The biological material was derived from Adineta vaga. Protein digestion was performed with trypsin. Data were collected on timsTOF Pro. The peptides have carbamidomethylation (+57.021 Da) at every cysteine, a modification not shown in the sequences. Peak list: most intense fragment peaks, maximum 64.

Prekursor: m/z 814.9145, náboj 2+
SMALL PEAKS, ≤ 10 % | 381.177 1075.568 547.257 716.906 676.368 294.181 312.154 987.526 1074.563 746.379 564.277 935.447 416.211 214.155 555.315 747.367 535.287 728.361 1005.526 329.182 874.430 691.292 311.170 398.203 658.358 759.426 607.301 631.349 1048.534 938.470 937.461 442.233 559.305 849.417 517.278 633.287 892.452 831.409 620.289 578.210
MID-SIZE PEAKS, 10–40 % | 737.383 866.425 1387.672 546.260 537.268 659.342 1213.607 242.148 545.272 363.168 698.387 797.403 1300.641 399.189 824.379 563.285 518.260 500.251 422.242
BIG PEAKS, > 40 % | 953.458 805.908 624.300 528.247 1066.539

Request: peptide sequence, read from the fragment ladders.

Precursor at m/z 814.9145 and 2+, hence neutral mass 1627.814 Da.

y series (read from the C-terminus; start 19.018, water plus a proton):
y2 294.181: +275.163 = tentatively F + K, order unknown
y3 422.242: +128.061 = Q
y4 537.268: +115.026 = D
y5 624.300: +87.032 = S
y6 737.383: +113.083 = L/I
y7 866.425: +129.042 = E
y8 953.458: +87.033 = S
y9 1066.539: +113.081 = L/I
y10 1213.607: +147.068 = F
y11 1300.641: +87.034 = S
y12 1387.672: +87.031 = S
Taking the last y ion from MH+ leaves 241.15 = tentatively L/I + Q, order unknown

b series, read from the N-terminus, starting from a proton (1.007):
b2 242.148: +241.141 = tentatively L/I + Q, order unknown
b3 329.182: +87.034 = S
b4 416.211: +87.029 = S
b5 563.285: +147.074 = F
b6 676.368: +113.083 = L/I
b8 892.452: +216.084 = tentatively D + T, or E + S, order unknown
b9 1005.526: +113.074 = L/I

Reading, N- to C-terminus: (241.141 Da)SSFLSELSDQ(275.163 Da) (unresolved stretches are given as masses). Any L could be I.

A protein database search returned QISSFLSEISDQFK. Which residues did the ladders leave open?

241.141 Da is QI, whose residues add up to 241.143.
275.163 Da is FK, whose residues add up to 275.163.
The whole peptide comes to 1627.809 Da, against 1627.814 measured.

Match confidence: 0.99
Labelled peaks: 214.16 [a_2] | 242.15 [b_2] | 294.18 [y_2] | 311.17 [b_3-H2O] | 312.15 [b_3-NH3] | 329.18 [b_3] | 398.20 [b_4-H2O] | 399.19 [b_4-NH3] | 416.21 [b_4] | 422.24 [y_3] | 535.29 [a_5] | 537.27 [y_4] | 545.27 [b_5-H2O] | 546.26 [b_5-NH3] | 563.29 [b_5] | 607.30 [y_10^2] | 624.30 [y_5] | 658.36 [b_6-H2O] | 659.34 [b_6-NH3] | 676.37 [b_6] | 737.38 [y_6] | 746.38 [b_7-NH3] | 805.91 [prec-H2O^2] | 866.43 [y_7] | 874.43 [b_8-H2O] | 892.45 [b_8] | 935.45 [y_8-H2O] | 953.46 [y_8] | 987.53 [b_9-H2O] | 1005.53 [b_9] | 1048.53 [y_9-H2O] | 1066.54 [y_9] | 1213.61 [y_10] | 1300.64 [y_11] | 1387.67 [y_12]